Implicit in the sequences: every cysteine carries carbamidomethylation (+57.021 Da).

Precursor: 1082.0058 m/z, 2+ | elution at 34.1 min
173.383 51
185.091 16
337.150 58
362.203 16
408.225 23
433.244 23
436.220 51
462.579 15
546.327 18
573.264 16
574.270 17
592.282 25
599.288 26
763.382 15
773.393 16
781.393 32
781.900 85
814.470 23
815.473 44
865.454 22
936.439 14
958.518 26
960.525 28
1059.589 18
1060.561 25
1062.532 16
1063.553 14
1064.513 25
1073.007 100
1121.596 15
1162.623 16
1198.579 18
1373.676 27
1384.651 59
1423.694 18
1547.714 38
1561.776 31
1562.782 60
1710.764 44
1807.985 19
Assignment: QPQVYYGEDMSGYVIANTK
Estimated probability: 0.90
Alternatives: -
PTMs: none
Formula: C96H143N23O32S
Theoretical neutral mass: 2161.9990 Da
Mass error: -0.9 ppm
Cleavages seen: 7 of 18
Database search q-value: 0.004
Protein: Uncharacterized protein (FEAC_18960, A0A0D8FVY4)
Position in protein: 470-488
Taxon: Ferrimicrobium acidiphilum
Ions assigned:
m/z 337.150: b3-NH3
m/z 362.203: y3
m/z 433.244: y4
m/z 436.220: b4-NH3
m/z 546.327: y5
m/z 599.288: b5-NH3
m/z 1073.007: precursor-H2O^2+
m/z 1198.579: y11
m/z 1384.651: y13
m/z 1547.714: y14
m/z 1710.764: y15

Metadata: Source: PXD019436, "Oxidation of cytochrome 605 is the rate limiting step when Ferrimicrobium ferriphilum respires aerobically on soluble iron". Organism of origin: Ferrimicrobium acidiphilum DSM 19497. Sample conditions: strain: DSM 19497; material: cells. Proteins were digested with trypsin. Fragment spectra were generated by HCD and measured on Orbitrap Fusion.